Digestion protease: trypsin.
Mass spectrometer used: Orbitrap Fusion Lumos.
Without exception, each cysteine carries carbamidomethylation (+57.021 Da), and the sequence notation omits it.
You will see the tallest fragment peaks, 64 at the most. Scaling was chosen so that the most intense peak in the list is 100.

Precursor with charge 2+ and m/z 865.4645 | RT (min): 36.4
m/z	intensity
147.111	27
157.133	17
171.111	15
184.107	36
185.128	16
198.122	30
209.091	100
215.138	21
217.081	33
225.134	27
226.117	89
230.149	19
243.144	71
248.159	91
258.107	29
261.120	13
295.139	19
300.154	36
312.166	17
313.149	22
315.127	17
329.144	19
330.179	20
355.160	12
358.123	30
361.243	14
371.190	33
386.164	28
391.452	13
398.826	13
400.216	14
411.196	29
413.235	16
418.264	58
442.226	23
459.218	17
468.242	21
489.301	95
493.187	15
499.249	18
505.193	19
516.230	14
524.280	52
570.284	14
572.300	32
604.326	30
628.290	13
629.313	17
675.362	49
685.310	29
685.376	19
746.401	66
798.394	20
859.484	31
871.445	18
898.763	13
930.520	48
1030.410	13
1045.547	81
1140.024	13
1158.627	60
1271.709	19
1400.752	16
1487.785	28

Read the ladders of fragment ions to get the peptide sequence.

The 2+ precursor at m/z 865.4645 corresponds to a neutral mass of 1728.914 Da.

Here is the y series, read from the C-terminus and starting from water plus a proton (19.018):
y1 147.111: +128.093 = K
y2 248.159: +101.048 = T
y3 361.243: +113.084 = L/I
y4 418.264: +57.021 = G
y5 489.301: +71.037 = A
y6 604.326: +115.025 = D
y7 675.362: +71.036 = A
y8 746.401: +71.039 = A
y9 859.484: +113.083 = L/I
y10 930.520: +71.036 = A
y11 1045.547: +115.027 = D
y12 1158.627: +113.080 = L/I
y13 1271.709: +113.082 = L/I
y14 1400.752: +129.043 = E
y15 1487.785: +87.033 = S
Between the last y ion and the whole peptide (MH+): 242.14 = a gap that could be E + L/I, or K + N

b series from the N-terminal end, starting value H+ (1.007):
b2 243.144: +242.137 = a gap that could be E + L/I, or K + N
b3 330.179: +87.035 = S
b4 459.218: +129.039 = E
b5 572.300: +113.082 = L/I
b? 871.445: +299.145 = a gap that could be L/I + W

From these steps alone: <242.137>SELLDALAADAGLTK. Any L could be I.

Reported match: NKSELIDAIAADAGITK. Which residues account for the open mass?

NK weighs 242.138, for the gap of 242.137.
Its calculated mass is 1728.926 Da, and the precursor gives 1728.914.

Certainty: very high, 99%
Peak assignments:
  147.111 y1
  248.159 y2
  361.243 y3
  418.264 y4
  489.301 y5
  604.326 y6
  675.362 y7
  746.401 y8
  859.484 y9
  930.520 y10
  1045.547 y11
  1158.627 y12
  1271.709 y13
  1400.752 y14
  1487.785 y15
  243.144 b2
  330.179 b3
  459.218 b4
  572.300 b5
  871.445 b8
  230.149 y2-H2O
  225.134 b2-H2O
  226.117 b2-NH3
  312.166 b3-H2O
  313.149 b3-NH3
  157.133 int AI-CO
  171.111 int GI
  185.128 int AI
  215.138 int IT
  217.081 int SE
  258.107 int AAD
  300.154 int IDA
  315.127 int ADAG
  329.144 int AADA
  371.190 int DAIA
  413.235 int LIDA